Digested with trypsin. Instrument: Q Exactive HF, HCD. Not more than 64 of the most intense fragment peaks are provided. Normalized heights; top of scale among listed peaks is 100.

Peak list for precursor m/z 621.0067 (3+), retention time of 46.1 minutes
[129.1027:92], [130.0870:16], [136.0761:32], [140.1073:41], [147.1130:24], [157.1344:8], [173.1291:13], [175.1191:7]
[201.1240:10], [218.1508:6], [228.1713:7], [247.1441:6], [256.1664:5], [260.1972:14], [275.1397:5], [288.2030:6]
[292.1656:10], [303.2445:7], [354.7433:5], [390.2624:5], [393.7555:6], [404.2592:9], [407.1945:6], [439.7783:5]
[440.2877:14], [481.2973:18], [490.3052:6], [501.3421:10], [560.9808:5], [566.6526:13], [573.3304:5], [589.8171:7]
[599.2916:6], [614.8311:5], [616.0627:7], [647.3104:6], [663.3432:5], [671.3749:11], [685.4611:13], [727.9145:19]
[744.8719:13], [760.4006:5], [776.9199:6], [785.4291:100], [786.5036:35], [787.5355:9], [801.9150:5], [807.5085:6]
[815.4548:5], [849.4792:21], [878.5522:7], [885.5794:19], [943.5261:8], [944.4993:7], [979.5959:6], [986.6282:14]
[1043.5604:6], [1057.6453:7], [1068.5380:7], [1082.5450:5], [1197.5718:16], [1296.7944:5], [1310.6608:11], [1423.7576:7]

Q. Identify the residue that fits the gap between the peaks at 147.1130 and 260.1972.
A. Gap: 113.0842 | Match: leucine or isoleucine (L/I) | Residue mass: 113.0841

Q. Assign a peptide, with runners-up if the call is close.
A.
- YKDIIRQPSEEEIIK: 99%

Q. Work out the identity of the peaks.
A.
  785.43 y_13^2+
  129.10 y_1-H2O
  136.08 Y immonium
  147.11 y_1
  849.48 y_14^2+
  727.91 y_12^2+
  130.09 y_1-NH3
  260.20 y_2
  566.65 y_14^3+
  744.87 b_12^2+
  671.37 y_11^2+
  292.17 b_2
  944.50 y_8
  407.19 b_3
  776.92 y_13-NH3^2+
  275.14 b_2-NH3
  614.83 y_10^2+